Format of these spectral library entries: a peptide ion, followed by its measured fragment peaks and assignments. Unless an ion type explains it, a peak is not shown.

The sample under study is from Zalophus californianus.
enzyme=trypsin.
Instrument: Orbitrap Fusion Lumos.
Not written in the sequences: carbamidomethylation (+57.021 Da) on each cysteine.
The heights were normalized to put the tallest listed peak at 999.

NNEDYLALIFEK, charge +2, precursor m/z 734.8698
102.055	249	imm. E
120.081	647	imm. F
129.103	536	y1-H2O
130.087	179	y1-NH3
136.076	709	imm. Y
147.114	379	y1
201.100	111	a2
212.068	572	b2-NH3
229.095	590	b2
258.146	289	y2-H2O
276.157	297	y2
298.215	265	int. LAL
341.112	320	b3-NH3
348.195	130	int. YLA
358.139	171	b3
392.184	154	int. DYL
423.227	999	y3
456.139	273	b4-NH3
461.276	109	int. YLAL
463.221	324	int. DYLA
473.166	132	b4
536.312	520	y4
649.395	383	y5
720.433	710	y6
833.517	439	y7
996.582	285	y8
1111.606	308	y9
1240.649	141	y10
Match probability: 0.99

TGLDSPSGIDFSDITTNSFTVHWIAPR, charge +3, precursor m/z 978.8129
110.071	160	imm. H
120.081	276	imm. F
131.082	101	a2
143.118	228	int. GL-CO
157.097	171	int. SP-CO
159.077	336	b2
167.082	120	int. SP-H2O
171.113	189	int. GL
175.119	196	y1
185.092	279	int. SP
201.124	113	int. TV
203.067	230	int. DS
216.098	65	int. TN
224.104	186	int. PSG-H2O
229.119	190	int. LD
235.109	268	int. FS
242.114	315	int. PSG
254.151	77	b3-H2O
255.146	196	y2-NH3
263.104	205	int. DF
272.171	483	y2
286.141	229	int. GLD
316.151	126	int. LDS
324.149	110	int. HW
326.184	76	y3-NH3
329.147	79	int. SPSG
332.126	111	int. DFS-H2O
343.210	710	y3
350.137	178	int. DFS
355.200	168	int. PSGI
369.178	78	b4-H2O
373.174	189	int. GLDS
387.189	221	b4
390.221	120	y6++
456.213	122	b5-H2O
456.295	459	y4
465.164	212	int. DFSD
470.226	432	int. PSGID
474.223	143	b5
508.270	89	int. HWIA
642.376	846	y5
697.322	81	b8-H2O
762.404	75	y6-NH3
765.398	72	y13++
779.435	999	y6
828.413	64	b9
878.505	382	y7
1126.622	408	y9
1213.654	486	y10
1310.677	89	y11-NH3
1327.699	471	y11
1411.728	80	y12-NH3
1428.745	500	y12
1512.776	121	y13-NH3
1529.797	753	y13
1642.882	196	y14
1757.906	109	y15
1844.943	151	y16
Match probability: 0.99

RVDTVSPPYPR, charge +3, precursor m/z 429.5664
136.075	118	imm. Y
175.120	119	y1
255.146	243	y2-NH3
266.650	183	y4++
272.172	181	y2
315.174	179	y5++
371.205	284	b3
472.253	524	b4
532.292	999	y4
571.321	151	b5
629.345	279	y5
630.359	221	a6
640.346	215	b6-H2O
658.361	159	b6
716.377	153	y6
Match probability: 0.99